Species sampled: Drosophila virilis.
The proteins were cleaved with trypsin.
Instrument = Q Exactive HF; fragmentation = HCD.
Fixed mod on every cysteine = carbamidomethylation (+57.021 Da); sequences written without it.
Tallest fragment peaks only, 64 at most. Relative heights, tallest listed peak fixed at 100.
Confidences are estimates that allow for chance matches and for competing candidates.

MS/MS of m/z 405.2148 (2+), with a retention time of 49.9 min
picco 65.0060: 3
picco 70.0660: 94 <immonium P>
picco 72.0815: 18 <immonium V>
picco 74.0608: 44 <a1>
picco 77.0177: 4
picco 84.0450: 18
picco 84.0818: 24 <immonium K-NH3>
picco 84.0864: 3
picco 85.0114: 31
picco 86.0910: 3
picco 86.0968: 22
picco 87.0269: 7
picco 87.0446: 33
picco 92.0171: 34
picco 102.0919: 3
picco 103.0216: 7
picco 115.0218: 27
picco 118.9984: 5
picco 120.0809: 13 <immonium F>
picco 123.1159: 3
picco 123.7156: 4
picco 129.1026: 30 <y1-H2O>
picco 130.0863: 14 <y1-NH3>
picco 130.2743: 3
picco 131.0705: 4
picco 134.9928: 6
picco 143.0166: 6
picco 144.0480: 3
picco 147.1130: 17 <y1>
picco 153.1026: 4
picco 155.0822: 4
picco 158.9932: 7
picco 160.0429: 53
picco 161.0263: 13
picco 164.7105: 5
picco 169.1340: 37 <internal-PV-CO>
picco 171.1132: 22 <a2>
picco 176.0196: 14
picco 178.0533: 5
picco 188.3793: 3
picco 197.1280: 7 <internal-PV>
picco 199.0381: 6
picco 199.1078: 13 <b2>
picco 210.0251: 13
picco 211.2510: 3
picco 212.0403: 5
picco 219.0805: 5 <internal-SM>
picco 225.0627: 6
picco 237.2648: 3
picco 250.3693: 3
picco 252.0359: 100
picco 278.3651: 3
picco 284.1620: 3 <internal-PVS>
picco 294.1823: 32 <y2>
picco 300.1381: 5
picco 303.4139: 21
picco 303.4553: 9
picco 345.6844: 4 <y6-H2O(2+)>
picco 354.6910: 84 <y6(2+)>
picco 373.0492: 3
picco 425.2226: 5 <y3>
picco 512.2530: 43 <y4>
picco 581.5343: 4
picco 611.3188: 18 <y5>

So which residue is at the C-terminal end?
Lysine (K)

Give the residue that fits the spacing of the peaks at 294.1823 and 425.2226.
Observed difference: 131.0403. Matching residue: methionine (M). Residue mass: 131.0405.

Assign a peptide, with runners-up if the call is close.
  TPVSMFK	confident, 99%

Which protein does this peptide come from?
RanBD1 domain-containing protein (Dvir\GJ22132, B4LJM3), residues 178 to 184.

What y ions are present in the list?
y1, y2, y3, y4, y5 and y6.

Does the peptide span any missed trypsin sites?
There are none.